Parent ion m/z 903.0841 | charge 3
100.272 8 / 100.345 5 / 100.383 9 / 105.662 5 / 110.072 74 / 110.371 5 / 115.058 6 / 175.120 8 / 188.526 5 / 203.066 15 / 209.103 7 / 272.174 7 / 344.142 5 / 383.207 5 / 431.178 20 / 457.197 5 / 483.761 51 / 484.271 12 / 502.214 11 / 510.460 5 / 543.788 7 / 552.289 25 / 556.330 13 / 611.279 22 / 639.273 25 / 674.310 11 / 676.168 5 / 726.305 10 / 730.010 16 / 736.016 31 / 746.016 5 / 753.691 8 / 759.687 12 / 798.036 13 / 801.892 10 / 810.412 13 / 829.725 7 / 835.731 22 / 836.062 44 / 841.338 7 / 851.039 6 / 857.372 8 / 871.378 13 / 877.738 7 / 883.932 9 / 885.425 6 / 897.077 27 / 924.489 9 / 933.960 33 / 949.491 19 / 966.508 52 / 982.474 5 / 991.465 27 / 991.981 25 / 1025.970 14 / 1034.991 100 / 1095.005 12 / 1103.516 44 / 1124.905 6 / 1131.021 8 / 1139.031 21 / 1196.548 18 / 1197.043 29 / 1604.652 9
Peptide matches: {"SDLDAHSDTYFNTHHPSPEQRPR": "near certain, 99%"}
Calculated mass: 2706.2171 Da; Precursor error: +4.9 ppm; Matched intensity: 75%; Backbone bonds with an ion: 13 of 22; From protein: D-lactate dehydrogenase [cytochrome] 1, mitochondrial (DLD1, P32891); Taxon: Saccharomyces cerevisiae
Annotated peaks:
100.272 8 unknown / 100.345 5 unknown / 100.383 9 unknown / 105.662 5 unknown / 110.072 74 imm. H / 110.371 5 unknown / 115.058 6 unknown / 175.120 8 y(1) / 188.526 5 unknown / 203.066 15 b(2) / 209.103 7 int. AH / 272.174 7 y(2) / 344.142 5 unknown / 383.207 5 y(6)-17(2+) / 431.178 20 b(4) / 457.197 5 unknown / 483.761 51 y(8)(2+) / 484.271 12 unknown / 502.214 11 b(5) / 510.460 5 unknown / 543.788 7 unknown / 552.289 25 y(9)(2+) / 556.330 13 y(4) / 611.279 22 a(6) / 639.273 25 b(6) / 674.310 11 unknown / 676.168 5 unknown / 726.305 10 b(7) / 730.010 16 unknown / 736.016 31 unknown / 746.016 5 unknown / 753.691 8 unknown / 759.687 12 unknown / 798.036 13 y(20)(3+) / 801.892 10 y(13)(2+) / 810.412 13 unknown / 829.725 7 unknown / 835.731 22 y(21)(3+) / 836.062 44 y(21)(3+) M+1 / 841.338 7 b(8) / 851.039 6 unknown / 857.372 8 unknown / 871.378 13 b(15)(2+) / 877.738 7 unknown / 883.932 9 unknown / 885.425 6 unknown / 897.077 27 prec-18(3+) / 924.489 9 unknown / 933.960 33 y(15)(2+) / 949.491 19 y(8)-17 / 966.508 52 y(8) / 982.474 5 y(16)-18(2+) / 991.465 27 y(16)(2+) / 991.981 25 unknown / 1025.970 14 y(17)-18(2+) / 1034.991 100 y(17)(2+) / 1095.005 12 y(18)-17(2+) / 1103.516 44 y(18)(2+) / 1124.905 6 unknown / 1131.021 8 unknown / 1139.031 21 y(19)(2+) / 1196.548 18 y(20)(2+) / 1197.043 29 y(20)(2+) M+1 / 1604.652 9 b(14)

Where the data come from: Taxonomy: Saccharomyces cerevisiae. The study screens AMPylated (and phosphorylated) proteins in yeast mitochondria from wild-type cells and cells lacking the SelO-family AMPylase Fmp40. Percoll-purified mitochondria from both strains were analysed label-free, alongside Trx3-myc pull-downs from both backgrounds. A role for Atp16 serine 29 modification in ATP synthase coupling was then tested with point mutants. Experimental condition: material: mitochondria; genotype: wild type; method: Orbitrap Exploris 480, DDA positive mode. Proteins were cut into peptides with trypsin. Fragmentation by HCD.